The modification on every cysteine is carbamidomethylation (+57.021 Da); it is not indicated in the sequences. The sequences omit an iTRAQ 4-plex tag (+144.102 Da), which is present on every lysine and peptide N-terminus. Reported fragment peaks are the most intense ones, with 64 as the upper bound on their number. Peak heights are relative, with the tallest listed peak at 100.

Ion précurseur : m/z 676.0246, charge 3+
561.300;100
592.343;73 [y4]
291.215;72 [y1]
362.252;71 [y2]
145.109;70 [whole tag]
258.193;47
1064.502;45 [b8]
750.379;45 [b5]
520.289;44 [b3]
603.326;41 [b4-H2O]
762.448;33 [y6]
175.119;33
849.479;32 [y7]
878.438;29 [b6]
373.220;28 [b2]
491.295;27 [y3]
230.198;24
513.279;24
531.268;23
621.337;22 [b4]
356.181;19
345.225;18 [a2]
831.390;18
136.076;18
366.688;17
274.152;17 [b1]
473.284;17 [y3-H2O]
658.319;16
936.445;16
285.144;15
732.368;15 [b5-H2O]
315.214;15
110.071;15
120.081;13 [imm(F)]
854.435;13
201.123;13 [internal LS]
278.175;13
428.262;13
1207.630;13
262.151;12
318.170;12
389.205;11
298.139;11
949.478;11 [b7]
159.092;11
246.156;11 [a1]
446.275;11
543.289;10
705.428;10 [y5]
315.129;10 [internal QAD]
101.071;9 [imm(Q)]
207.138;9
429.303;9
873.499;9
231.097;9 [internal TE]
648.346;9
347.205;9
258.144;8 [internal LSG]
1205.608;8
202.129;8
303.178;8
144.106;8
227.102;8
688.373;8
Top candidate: EVFTEQADLSGITEAK, 0.99
Mods: only the fixed ones
Monoisotopic mass: 2025.0510 Da
Error: +0.5 ppm
Matched intensity: 56%
Taxon: Mus musculus

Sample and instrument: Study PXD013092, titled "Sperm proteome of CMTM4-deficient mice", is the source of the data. Derived from Mus musculus. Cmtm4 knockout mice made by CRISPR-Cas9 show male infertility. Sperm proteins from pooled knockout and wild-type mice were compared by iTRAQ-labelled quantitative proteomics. The sample: material: sperm; itraq mix: Cmtm4 knockout and wild type. Peptides were produced with trypsin as the protease. Data were collected on Q Exactive.